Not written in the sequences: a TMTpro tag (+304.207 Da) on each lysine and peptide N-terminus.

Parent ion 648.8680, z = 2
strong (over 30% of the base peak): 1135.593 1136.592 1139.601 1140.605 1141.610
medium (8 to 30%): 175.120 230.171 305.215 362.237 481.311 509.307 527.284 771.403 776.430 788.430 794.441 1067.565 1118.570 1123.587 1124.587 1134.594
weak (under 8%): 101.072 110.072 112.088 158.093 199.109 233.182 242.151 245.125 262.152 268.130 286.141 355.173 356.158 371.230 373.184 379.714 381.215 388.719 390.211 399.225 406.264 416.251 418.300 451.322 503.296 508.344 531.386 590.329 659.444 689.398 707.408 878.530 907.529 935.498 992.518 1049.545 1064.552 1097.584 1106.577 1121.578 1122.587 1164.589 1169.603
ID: GFPTSLQSR [secure, 99%]
Chemical formula: C51[13C]7H94N14[15N]2O17; Theoretical neutral mass: 1295.7158 Da; Mass error: +4.3 ppm; Matched intensity: 33%; Species: Mus musculus; Observed mass: 1295.721 Da; Residues whose order the peaks leave open: P3-T4
Peak assignments: 509.307 = b2 | 175.120 = y1 | 788.430 = y7 | 362.237 = b1 | 794.441 = b5 | 776.430 = b5-H2O | 481.311 = a2 | 305.215 = tag ion | 771.403 = y7-NH3 | 527.284 = int PTSLQ | 590.329 = y5 | 101.072 = Q immonium | 158.093 = y1-NH3 | 268.130 = int PTS-H2O | 935.498 = y8 | 373.184 = y3-NH3 | 907.529 = b6 | 503.296 = y4 | 707.408 = b4 | 245.125 = y2-NH3 | 286.141 = int PTS | 262.152 = y2 | 399.225 = int PTSL | 689.398 = b4-H2O | 112.088 = R-NH3 immonium | 390.211 = y3

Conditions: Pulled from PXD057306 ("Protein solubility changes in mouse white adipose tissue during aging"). This sample is of Mus musculus origin. Sample details: run type: fraction series; material: white adipose tissue; fraction: basic pH reverse phase fraction 34. The proteins underwent trypsin digestion. Instrument = Q Exactive HF; fragmentation = HCD.